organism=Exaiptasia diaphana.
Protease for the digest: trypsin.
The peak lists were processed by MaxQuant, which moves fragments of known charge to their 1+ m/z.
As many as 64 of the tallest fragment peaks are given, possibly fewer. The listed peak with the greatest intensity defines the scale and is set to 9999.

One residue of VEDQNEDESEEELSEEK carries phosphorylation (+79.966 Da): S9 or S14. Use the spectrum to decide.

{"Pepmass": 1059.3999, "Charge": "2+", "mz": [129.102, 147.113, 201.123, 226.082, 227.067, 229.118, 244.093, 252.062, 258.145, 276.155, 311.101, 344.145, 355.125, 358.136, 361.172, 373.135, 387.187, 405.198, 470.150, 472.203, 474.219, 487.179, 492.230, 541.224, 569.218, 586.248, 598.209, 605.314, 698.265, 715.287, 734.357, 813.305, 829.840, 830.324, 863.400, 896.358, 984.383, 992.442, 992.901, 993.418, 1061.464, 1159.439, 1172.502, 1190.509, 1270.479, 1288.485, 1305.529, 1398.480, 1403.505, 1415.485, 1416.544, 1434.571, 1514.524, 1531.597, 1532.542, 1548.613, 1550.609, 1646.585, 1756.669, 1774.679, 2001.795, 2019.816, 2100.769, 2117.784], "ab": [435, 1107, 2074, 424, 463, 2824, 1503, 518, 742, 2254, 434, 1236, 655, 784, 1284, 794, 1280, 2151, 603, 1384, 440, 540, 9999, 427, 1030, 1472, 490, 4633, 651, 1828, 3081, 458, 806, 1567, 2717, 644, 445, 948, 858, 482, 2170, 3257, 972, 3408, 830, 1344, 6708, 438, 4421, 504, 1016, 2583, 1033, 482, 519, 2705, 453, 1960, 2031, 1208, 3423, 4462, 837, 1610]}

Localization to S9 is in line with y(4) at 492.230, y(5) at 605.314 and y(6) at 734.357; localization to S14 is not. VEDQNEDES[+79.9663]EEELSEEK, modified at S9.

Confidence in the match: 0.99
Ion assignments: 492.230 [y(4)], 1305.529 [y(11)-H3PO4], 605.314 [y(5)], 1403.505 [y(11)], 1190.509 [y(10)-H3PO4], 1159.439 [y(9)], 734.357 [y(6)], 229.118 [b(2)], 863.400 [y(7)], 1548.613 [y(13)-H3PO4], 1434.571 [y(12)-H3PO4], 276.155 [y(2)], 1061.464 [y(9)-H3PO4], 405.198 [y(3)], 201.123 [a(2)], 1646.585 [y(13)], 715.287 [b(6)], 2117.784 [prec], 830.324 [b(7)], 244.093 [internal-DQ], 586.248 [b(5)], 472.203 [b(4)], 1288.485 [y(10)], 387.187 [y(3)-H2O], 344.145 [b(3)], 147.113 [y(1)], 569.218 [b(5)-NH3], 992.442 [y(8)], 1270.479 [y(10)-H2O], 373.135 [internal-EDQ], 358.136 [internal-DQN], 258.145 [y(2)-H2O], 355.125 [internal-EDQ-H2O], 698.265 [b(6)-NH3], 896.358 [y(15)-H3PO4++], 487.179 [internal-EDQN], 1532.542 [y(12)], 474.219 [y(4)-H2O], 129.102 [y(1)-H2O]